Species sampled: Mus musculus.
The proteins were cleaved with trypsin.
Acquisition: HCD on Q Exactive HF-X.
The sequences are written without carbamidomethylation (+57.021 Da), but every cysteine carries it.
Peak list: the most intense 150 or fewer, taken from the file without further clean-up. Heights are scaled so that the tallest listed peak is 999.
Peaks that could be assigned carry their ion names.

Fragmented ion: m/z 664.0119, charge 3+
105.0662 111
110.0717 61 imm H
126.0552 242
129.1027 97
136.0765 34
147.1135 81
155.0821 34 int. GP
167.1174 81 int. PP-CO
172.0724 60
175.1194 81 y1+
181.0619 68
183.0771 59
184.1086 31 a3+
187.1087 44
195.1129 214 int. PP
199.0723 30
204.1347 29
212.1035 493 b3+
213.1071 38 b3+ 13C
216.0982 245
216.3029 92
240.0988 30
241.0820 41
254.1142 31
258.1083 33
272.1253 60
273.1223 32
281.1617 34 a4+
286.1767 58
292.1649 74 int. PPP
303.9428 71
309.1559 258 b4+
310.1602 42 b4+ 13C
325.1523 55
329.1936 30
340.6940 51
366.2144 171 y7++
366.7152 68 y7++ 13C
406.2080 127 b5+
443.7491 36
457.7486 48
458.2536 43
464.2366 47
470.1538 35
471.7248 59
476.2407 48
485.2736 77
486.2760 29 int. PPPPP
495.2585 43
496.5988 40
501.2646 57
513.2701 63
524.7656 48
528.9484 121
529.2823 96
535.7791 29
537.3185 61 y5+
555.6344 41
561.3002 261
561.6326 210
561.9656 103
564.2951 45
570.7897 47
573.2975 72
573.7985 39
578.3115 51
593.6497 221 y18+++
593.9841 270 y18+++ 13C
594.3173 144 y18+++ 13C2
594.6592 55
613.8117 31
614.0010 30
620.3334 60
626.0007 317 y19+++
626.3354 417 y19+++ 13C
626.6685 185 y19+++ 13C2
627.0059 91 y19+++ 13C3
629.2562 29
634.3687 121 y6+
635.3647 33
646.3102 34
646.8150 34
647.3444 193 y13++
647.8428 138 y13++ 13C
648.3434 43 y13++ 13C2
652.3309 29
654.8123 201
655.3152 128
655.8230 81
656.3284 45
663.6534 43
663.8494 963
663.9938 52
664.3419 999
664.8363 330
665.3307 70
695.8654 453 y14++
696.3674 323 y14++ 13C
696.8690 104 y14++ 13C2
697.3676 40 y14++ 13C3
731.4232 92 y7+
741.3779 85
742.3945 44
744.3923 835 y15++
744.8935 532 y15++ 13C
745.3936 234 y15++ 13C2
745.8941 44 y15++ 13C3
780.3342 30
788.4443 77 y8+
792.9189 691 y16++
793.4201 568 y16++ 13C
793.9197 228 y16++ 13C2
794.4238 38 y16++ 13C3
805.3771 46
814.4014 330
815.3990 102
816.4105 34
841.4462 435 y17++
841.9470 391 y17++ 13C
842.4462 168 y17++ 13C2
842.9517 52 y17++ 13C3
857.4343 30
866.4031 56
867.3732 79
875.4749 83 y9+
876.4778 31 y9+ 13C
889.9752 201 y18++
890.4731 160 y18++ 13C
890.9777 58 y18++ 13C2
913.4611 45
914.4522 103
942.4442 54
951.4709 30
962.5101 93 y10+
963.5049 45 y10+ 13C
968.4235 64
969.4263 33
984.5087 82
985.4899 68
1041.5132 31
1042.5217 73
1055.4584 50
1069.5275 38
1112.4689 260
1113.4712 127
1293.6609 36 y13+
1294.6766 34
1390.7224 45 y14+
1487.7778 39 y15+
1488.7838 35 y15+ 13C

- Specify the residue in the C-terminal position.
  Arginine [R].

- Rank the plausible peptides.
  GGPPPPPPPPHSSGPPPPPAR [90%]
Probable co-eluting peptide: SQGSTSNSDWMK, 2+, precursor 664.28. Ions: 147.1135 y1+ | 216.0982 b2+ | 273.1223 b3+ | 464.2366 y3+ | 780.3342 y6+ | 867.3732 y7+ | 1112.4689 y10+